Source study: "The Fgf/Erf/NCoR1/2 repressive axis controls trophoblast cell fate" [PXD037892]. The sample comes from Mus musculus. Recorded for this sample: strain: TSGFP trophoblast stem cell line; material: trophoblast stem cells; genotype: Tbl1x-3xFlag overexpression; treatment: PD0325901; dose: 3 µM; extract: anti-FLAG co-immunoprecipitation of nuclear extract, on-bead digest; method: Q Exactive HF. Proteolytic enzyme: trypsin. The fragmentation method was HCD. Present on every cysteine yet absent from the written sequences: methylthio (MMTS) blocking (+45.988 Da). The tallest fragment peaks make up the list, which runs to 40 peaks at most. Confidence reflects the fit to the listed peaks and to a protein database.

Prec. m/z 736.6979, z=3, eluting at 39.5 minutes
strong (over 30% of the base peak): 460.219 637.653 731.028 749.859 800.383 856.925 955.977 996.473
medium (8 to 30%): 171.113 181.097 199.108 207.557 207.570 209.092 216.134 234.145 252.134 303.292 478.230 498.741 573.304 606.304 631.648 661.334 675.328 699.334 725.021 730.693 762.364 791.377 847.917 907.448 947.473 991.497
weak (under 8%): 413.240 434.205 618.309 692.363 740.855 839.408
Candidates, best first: {"EPAPTLTTGESKPHSGPGTESK": "confident, 99%"}
Chemical formula: C93H150N26O36
Bonds covered: 13 of 21
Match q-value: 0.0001
Source protein: Ankyrin repeat domain-containing protein 11 (Ankrd11, E9Q4F7)
Location: 1640-1661
Taxon: Mus musculus
Stretches of unproven order: E1-P2, G9-E10, S11-K12, P13-H14, P17-E20, S21-K22
Peak annotations:
mz,ion
800.383,y_16++
637.653,y_19+++
955.977,y_19++
749.859,y_15++
856.925,y_17++
996.473,y_10
731.028,precursor-NH3+++
478.230,b_5-H2O
699.334,y_14++
907.448,y_18++
730.693,precursor-H2O+++
991.497,y_20++
234.145,y_2
762.364,y_8
199.108,a_2
606.304,y_12++
661.334,y_20+++
791.377,y_16-H2O++
498.741,y_10++
216.134,y_2-H2O
847.917,y_17-H2O++
675.328,y_7
209.092,b_2-H2O
413.240,PTLT internal
692.363,b_7-H2O
618.309,y_6
740.855,y_15-H2O++